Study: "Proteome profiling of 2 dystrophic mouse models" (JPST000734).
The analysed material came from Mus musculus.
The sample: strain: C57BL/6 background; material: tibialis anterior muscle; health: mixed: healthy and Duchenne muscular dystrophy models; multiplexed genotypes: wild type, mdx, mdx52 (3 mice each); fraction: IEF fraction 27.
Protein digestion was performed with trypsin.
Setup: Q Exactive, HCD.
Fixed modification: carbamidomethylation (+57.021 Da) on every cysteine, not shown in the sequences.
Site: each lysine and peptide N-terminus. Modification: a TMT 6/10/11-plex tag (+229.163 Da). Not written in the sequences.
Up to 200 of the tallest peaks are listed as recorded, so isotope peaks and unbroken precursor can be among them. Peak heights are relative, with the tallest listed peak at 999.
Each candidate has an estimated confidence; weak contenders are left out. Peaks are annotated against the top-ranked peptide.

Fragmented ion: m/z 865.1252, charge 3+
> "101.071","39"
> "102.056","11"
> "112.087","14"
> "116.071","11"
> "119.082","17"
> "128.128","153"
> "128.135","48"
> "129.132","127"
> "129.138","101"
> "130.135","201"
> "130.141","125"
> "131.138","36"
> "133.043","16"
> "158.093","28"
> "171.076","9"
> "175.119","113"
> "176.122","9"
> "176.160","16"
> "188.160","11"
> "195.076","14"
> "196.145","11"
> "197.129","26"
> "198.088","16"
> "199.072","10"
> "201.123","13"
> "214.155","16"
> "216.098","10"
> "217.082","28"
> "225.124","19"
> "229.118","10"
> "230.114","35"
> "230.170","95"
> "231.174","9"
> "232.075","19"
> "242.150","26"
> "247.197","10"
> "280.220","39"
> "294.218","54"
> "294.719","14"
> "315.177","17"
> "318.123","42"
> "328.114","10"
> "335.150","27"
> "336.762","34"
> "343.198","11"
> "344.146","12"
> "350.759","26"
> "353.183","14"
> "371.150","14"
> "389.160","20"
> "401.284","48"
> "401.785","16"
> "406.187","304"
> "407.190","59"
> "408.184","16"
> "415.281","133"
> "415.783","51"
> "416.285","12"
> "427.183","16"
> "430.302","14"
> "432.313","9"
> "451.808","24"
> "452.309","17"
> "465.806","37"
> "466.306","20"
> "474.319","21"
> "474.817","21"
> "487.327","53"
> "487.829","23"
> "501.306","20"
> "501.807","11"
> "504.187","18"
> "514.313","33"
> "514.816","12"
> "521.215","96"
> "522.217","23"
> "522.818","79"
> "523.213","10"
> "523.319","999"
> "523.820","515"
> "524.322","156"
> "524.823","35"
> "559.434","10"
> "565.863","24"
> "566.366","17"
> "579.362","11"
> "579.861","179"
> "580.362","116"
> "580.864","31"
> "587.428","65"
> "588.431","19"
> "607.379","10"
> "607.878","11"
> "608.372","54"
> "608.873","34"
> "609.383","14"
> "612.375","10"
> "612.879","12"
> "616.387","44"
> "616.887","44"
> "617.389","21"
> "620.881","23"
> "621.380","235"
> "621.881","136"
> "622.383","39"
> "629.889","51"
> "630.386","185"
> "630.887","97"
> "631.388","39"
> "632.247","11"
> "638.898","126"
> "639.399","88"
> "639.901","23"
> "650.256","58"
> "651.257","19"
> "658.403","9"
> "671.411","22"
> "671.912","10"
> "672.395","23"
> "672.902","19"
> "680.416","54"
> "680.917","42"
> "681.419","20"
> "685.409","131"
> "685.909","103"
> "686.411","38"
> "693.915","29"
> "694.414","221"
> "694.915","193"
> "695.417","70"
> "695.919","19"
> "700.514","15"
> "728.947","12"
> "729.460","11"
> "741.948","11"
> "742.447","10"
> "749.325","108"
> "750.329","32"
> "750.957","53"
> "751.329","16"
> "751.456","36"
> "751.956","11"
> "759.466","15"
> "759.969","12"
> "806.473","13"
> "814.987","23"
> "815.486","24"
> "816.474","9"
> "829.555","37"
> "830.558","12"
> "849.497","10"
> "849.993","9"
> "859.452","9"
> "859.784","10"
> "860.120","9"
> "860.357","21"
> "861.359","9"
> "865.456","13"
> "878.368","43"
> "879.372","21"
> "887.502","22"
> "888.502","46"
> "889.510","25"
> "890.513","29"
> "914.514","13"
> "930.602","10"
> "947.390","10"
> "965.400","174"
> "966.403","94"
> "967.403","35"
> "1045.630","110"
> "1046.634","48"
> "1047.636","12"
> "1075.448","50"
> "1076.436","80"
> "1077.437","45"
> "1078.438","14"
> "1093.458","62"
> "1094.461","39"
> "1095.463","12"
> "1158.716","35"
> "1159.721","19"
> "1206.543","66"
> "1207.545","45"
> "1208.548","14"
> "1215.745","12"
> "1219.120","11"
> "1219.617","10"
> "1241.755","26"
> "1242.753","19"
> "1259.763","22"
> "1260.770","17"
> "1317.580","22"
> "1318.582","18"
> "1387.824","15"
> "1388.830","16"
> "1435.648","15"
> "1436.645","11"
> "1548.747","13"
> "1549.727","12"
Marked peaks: 175.119 y1 +R; 335.150 y2 +C; 406.187 y3 +A; 521.215 y4 +D; 650.256 y5 +E; 749.325 y6 +V; 878.368 y7 +E; 965.400 y8 +S; 1093.458 y9 +Q; 1206.543 y10 +L; 1435.648 y12 +TQ; 1548.747 y13 +L; 587.428 b1 +K; 294.218 b1 2+; 700.514 b2 +L; 350.759 b2 2+; 829.555 b3 +E; 415.281 b3 2+; 930.602 b4 +T; 465.806 b4 2+; 1045.630 b5 +D; 523.319 b5 2+; 1158.716 b6 +L; 579.861 b6 2+; 1259.763 b7 +T; 630.386 b7 2+; 1387.824 b8 +Q; 694.414 b8 2+; 750.957 b9 2+ +L; 814.987 b10 2+ +Q; 158.093 y1-NH3; 318.123 y2-NH3; 389.160 y3-NH3; 504.187 y4-NH3; 632.247 y5-H2O; 860.357 y7-H2O; 947.390 y8-H2O; 1075.448 y9-H2O; 1076.436 y9-NH3; 1317.580 y11-NH3; 514.313 b5-H2O 2+; 1241.755 b7-H2O; 621.380 b7-H2O 2+; 685.409 b8-H2O 2+; 741.948 b9-H2O 2+; 806.473 b10-NH3 2+; 849.497 b11-H2O 2+; 914.514 b12-NH3 2+; 559.434 a1; 859.452 precursor-NH3 3+; 198.088 internal QS-H2O; 199.072 internal TD-H2O; 201.123 internal DL-CO; 214.155 internal QL-CO; 216.098 internal QS; 217.082 internal TD; 229.118 internal DL; 230.114 internal TQ; 232.075 internal AC; 242.150 internal QL; 343.198 internal LTQ; 344.146 internal VED; 101.071 Q immonium; 102.056 E immonium; 112.087 R-NH3 immonium; 133.043 C(cam) immonium; 230.170 intact tag; 128.128 reporter ion; 128.135 reporter ion; 129.132 reporter ion; 129.138 reporter ion; 130.135 reporter ion; 130.141 reporter ion; 131.138 reporter ion; 176.122 y1 M+1; 231.174 intact tag M+1; 294.719 b1 2+ M+1; 407.190 y3 M+1; 415.783 b3 2+ M+1; 416.285 b3 2+ M+2; 466.306 b4 2+ M+1; 514.816 b5-H2O 2+ M+1; 522.217 y4 M+1; 523.820 b5 2+ M+1; 524.322 b5 2+ M+2; 524.823 b5 2+ M+3; 580.362 b6 2+ M+1; 580.864 b6 2+ M+2; 588.431 b1 M+1; 621.881 b7-H2O 2+ M+1; 622.383 b7-H2O 2+ M+2; 630.887 b7 2+ M+1; 631.388 b7 2+ M+2; 651.257 y5 M+1; 685.909 b8-H2O 2+ M+1; 686.411 b8-H2O 2+ M+2; 694.915 b8 2+ M+1; 695.417 b8 2+ M+2; 695.919 b8 2+ M+3; 742.447 b9-H2O 2+ M+1; 750.329 y6 M+1; 751.329 y6 M+2; 751.456 b9 2+ M+1; 751.956 b9 2+ M+2; 815.486 b10 2+ M+1; 830.558 b3 M+1; 849.993 b11-H2O 2+ M+1; 859.784 precursor-NH3 3+ M+1; 860.120 precursor-NH3 3+ M+2; 861.359 y7-H2O M+1; 879.372 y7 M+1; 966.403 y8 M+1; 967.403 y8 M+2; 1046.634 b5 M+1; 1047.636 b5 M+2; 1077.437 y9-NH3 M+1; 1078.438 y9-NH3 M+2; 1094.461 y9 M+1; 1095.463 y9 M+2; 1159.721 b6 M+1; 1207.545 y10 M+1; 1208.548 y10 M+2; 1242.753 b7-H2O M+1; 1260.770 b7 M+1; 1318.582 y11-NH3 M+1; 1388.830 b8 M+1; 1436.645 y12 M+1
Proposed peptides:
1. KLETDLTQLQSEVEDACR, probability 99%
Modifications: only the fixed ones | Molecular formula: C103[13C]8H187N27[15N]2O39S | Calculated mass: 2592.3471 Da | Error: +2.6 ppm | Explained intensity: 82% | Backbone bonds with an ion: 17 of 17 | Protein match: Myosin-3 (Myh3, P13541) | Position in protein: 1730-1747 | Species: Mus musculus | Residues the ladder does not order: none